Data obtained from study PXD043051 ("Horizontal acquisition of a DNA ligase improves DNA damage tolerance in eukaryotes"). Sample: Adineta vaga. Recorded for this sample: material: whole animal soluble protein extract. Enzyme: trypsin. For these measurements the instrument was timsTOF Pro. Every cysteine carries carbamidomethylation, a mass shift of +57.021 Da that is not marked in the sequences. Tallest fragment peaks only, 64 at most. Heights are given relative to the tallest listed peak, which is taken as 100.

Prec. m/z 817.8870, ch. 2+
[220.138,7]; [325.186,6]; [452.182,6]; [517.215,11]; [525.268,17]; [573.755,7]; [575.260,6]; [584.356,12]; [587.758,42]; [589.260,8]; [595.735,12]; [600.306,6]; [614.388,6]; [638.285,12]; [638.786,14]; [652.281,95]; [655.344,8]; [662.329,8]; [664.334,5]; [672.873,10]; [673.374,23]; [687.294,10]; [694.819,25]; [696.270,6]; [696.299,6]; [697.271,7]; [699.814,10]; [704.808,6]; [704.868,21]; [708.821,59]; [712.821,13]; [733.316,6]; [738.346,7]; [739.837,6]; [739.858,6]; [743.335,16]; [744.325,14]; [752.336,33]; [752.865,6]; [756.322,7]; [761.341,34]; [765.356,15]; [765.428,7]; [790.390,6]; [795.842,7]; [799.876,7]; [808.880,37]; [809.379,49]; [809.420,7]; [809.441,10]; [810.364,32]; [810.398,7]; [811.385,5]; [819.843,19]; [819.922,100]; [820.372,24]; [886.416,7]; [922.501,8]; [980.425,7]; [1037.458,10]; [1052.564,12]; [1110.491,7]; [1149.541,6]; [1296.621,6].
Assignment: LPNAEHSCAGHEISL
Estimated probability: 50%
Other possibilities: LPNAEHSCAGHEISI (confidence 50%)
Matched peaks (first sequence):
y6: 655.344
y8: 886.416
y10: 1110.491
y13²⁺: 712.821
y14²⁺: 761.341
b3: 325.186
b5: 525.268
b6: 662.329
b9: 980.425
b10: 1037.458
b11²⁺: 587.758
b12²⁺: 652.281
b13²⁺: 708.821
b14²⁺: 752.336
b13-H2O²⁺: 699.814
b14-H2O²⁺: 743.335
p-H2O²⁺: 808.880
p-NH3²⁺: 809.379